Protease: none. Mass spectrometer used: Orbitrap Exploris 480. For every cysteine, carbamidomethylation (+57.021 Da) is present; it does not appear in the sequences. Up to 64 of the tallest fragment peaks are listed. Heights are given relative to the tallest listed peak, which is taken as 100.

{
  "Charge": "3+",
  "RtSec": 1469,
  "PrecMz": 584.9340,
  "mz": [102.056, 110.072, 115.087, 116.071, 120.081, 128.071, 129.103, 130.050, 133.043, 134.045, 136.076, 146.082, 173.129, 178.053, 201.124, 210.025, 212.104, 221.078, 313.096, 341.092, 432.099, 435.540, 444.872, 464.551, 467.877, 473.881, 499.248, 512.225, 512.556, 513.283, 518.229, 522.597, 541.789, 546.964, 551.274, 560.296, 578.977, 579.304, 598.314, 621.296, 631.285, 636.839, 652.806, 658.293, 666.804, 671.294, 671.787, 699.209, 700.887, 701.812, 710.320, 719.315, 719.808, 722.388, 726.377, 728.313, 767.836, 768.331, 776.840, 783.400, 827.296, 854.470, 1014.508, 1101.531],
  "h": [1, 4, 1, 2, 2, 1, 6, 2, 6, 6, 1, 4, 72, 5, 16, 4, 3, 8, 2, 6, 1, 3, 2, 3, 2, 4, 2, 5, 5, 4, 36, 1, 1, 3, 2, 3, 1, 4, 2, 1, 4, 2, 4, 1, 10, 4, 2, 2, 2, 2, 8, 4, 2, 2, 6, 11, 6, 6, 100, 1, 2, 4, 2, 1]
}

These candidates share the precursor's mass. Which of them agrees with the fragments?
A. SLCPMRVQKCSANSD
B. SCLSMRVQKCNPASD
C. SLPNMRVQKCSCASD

Answer: C

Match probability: 99%
Fragment ions:
- 133.043: Imm-C(cam)
- 134.045: y1
- 173.129: a2
- 201.124: b2
- 212.104: internal-PN
- 221.078: y2
- 499.248: internal-PNMR
- 518.229: y13+++
- 598.314: internal-PNMRV
- 671.294: y11++
- 699.209: y6
- 726.377: internal-PNMRVQ
- 728.313: y12++
- 767.836: y13-H2O++
- 768.331: y13-NH3++
- 776.840: y13++